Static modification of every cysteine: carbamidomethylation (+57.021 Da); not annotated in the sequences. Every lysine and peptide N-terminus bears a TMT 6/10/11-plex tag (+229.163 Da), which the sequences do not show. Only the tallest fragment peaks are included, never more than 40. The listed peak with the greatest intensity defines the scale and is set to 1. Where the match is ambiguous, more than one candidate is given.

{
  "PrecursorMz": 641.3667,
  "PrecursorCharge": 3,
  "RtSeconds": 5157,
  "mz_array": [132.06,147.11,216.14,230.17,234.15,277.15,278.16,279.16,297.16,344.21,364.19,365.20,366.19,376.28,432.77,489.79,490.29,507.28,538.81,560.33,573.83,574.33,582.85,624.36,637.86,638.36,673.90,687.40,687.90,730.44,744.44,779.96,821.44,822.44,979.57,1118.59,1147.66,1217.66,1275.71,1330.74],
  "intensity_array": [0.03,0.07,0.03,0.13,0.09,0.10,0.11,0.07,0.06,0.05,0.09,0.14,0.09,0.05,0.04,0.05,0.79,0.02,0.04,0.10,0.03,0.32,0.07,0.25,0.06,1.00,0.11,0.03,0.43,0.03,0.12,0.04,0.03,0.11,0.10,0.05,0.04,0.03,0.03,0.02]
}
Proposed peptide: none found
Precursor neutral mass: 1921.078 Da

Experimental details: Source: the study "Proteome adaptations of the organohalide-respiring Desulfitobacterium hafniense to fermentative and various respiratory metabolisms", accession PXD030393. Taxon: Desulfitobacterium hafniense DCB-2. Sample details: strain: DCB-2; material: cells; extract: OFF-Gel peptide fraction; fraction: 06. Proteolytic enzyme: trypsin. Acquisition: HCD on Orbitrap Fusion Lumos.